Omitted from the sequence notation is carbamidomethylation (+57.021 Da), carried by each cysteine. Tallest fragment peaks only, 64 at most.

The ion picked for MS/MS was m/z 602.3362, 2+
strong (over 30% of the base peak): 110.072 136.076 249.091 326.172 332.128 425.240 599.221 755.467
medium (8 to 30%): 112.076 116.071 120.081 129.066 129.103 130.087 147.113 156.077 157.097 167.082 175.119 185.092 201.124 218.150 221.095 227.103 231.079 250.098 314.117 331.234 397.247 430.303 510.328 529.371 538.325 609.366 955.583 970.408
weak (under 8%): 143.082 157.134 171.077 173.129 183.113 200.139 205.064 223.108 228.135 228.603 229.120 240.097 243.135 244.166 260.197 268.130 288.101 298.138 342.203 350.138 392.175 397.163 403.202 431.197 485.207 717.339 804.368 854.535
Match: M[Oxidation]TTVPEVVLAK
Conf.: very strong
PTMs: oxidation on M1 | Theoretical neutral mass: 1202.6581 Da | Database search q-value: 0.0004 | Specificity: one end was not made by the enzyme | Residues whose order the peaks leave open: M1-T2, P5-E6
Annotated peaks:
129.103 → y(1)-H2O
130.087 → y(1)-NH3
147.113 → y(1)
185.092 → b(2)-CH4SO
200.139 → y(2)-H2O
201.124 → y(2)-NH3
218.150 → y(2)
221.095 → a(2)
231.079 → b(2)-H2O
249.091 → b(2)
326.172 → int(VPE)
331.234 → y(3)
332.128 → b(3)-H2O
350.138 → b(3)
425.240 → int(VPEV)
430.303 → y(4)
431.197 → b(4)-H2O
529.371 → y(5)
538.325 → int(PEVVL)
755.467 → y(7)
854.535 → y(8)
955.583 → y(9)

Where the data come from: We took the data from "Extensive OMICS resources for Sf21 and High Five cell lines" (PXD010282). Species listed for the study: Spodoptera frugiperda and Trichoplusia ni. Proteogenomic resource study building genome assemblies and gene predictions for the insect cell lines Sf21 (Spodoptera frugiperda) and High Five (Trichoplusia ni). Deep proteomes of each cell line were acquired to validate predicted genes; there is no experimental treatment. Protease for the digest: trypsin. Multiply charged fragments may be listed at their singly charged m/z, since the data were charge-deconvoluted.